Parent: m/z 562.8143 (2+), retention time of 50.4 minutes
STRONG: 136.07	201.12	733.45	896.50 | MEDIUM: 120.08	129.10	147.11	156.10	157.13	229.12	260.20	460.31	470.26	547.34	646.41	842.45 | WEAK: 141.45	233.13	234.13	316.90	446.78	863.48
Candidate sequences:
1) DIYSVSSLLK, 0.99
Formula: C51H85N11O17
Calculated mass: 1123.6125 Da
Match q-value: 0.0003
Protein: GTPase-activating protein rrc-1 (rrc-1, Q20498)
Location: 345-354
Taxon: Caenorhabditis elegans
Measured neutral mass: 1123.614 Da
Fragment ions: y1-H2O (129.10); Y immonium (136.07); y1 (147.11); a2 (201.12); b2 (229.12); y2 (260.20); y4 (460.31); y5 (547.34); y6 (646.41); y7 (733.45); y8 (896.50)

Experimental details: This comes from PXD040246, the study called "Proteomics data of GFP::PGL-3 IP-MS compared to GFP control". The sample was prepared from Caenorhabditis elegans. The sample: material: embryos; treatment: heat stress (26 °C); extract: GFP-Trap immunoprecipitation. Peptides were generated by digestion with trypsin. The fragmentation method was HCD, and the measurements were made on Orbitrap Exploris 480.